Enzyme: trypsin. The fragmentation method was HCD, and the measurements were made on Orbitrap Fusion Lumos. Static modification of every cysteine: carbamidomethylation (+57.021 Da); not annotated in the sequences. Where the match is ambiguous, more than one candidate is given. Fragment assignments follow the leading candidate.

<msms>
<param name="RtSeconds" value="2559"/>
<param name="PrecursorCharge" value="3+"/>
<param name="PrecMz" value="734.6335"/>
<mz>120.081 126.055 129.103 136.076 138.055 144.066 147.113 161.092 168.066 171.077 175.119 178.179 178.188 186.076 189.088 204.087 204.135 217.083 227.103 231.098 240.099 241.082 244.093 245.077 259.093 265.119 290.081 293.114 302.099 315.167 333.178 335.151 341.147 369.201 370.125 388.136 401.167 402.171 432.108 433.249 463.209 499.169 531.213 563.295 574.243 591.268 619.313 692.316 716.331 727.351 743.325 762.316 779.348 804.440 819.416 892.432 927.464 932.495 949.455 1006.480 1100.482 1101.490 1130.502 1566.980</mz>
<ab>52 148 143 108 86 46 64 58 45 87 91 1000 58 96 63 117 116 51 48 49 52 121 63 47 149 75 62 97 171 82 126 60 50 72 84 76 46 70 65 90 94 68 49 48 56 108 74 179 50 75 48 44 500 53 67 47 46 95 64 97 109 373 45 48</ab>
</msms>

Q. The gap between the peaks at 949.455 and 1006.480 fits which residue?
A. Peak-to-peak difference 57.025; matches glycine (G), residue mass 57.021.

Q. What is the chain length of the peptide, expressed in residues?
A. Length: 18 residues.

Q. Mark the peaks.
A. y1 +R at 175.119, y2 +C at 335.151, y3 +Q at 463.209, y4 +Q at 591.268, y5 +T at 692.316, y6 +S at 779.348, y7 +I at 892.432, y8 +G at 949.455, y9 +G at 1006.480, b2 +YE at 293.114, y4-NH3 at 574.243, y6-NH3 at 762.316, a2 at 265.119, int(EGG) at 244.093, int(GGIS) at 315.167, int(EEE-H2O) at 370.125, int(EEE) at 388.136, Y immonium at 136.076

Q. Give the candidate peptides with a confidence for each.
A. YEEEEEEEEGGISTQQCR 99%

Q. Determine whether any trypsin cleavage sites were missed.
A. No missed sites.

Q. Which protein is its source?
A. Prickle-like protein 2 (Prickle2, Q80Y24, Mus musculus), residues 503 to 520.

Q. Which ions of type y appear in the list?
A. y1, y2, y3, y4, y5, y6, y7, y8 and y9.